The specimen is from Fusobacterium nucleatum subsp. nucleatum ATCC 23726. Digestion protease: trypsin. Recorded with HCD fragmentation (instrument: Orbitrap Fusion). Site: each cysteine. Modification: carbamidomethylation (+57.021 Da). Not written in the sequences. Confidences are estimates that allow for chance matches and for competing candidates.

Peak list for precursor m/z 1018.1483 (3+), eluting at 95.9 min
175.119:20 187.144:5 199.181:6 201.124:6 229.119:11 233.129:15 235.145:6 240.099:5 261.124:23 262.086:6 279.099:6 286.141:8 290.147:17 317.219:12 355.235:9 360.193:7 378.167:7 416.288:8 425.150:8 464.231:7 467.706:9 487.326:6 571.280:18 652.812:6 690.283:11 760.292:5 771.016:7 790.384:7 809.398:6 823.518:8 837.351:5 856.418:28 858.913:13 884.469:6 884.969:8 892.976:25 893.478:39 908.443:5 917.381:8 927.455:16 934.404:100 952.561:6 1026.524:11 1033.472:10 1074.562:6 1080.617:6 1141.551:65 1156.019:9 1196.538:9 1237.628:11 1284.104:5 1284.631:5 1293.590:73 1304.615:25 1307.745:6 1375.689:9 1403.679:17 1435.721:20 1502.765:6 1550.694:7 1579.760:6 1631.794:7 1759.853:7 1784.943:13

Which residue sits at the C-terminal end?
Arginine, symbol R.

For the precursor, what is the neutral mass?
It comes to 3051.423 Da, via (m/z − 1.00728) × 3.

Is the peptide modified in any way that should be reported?
No, none to report.

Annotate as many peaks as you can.
| m/z | ion |
|---|---|
| 175.119 | y1 |
| 290.147 | y2 |
| 690.283 | y6 |
| 837.351 | y7 |
| 934.404 | y8 |
| 467.706 | y8(2+) |
| 1033.472 | y9 |
| 1196.538 | y10 |
| 1293.590 | y11 |
| 1550.694 | y13 |
| 856.418 | b8 |
| 927.455 | b9 |
| 464.231 | b9(2+) |
| 1026.524 | b10 |
| 1141.551 | b11 |
| 571.280 | b11(2+) |
| 1304.615 | b12 |
| 652.812 | b12(2+) |
| 1403.679 | b13 |
| 1502.765 | b14 |
| 1631.794 | b15 |
| 1759.853 | b16 |
| 917.381 | y8-NH3 |
| 1375.689 | a13 |
| 201.124 | internal VE-CO |
| 229.119 | internal VE |
| 233.129 | internal PY-CO |
| 261.124 | internal PY |
| 279.099 | internal DY |
| 286.141 | internal DAV |
| 360.193 | internal PYV |
| 378.167 | internal VDY |

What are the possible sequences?
VIRDEAGDAVDYVVEQPYVPFGNNDDR 99%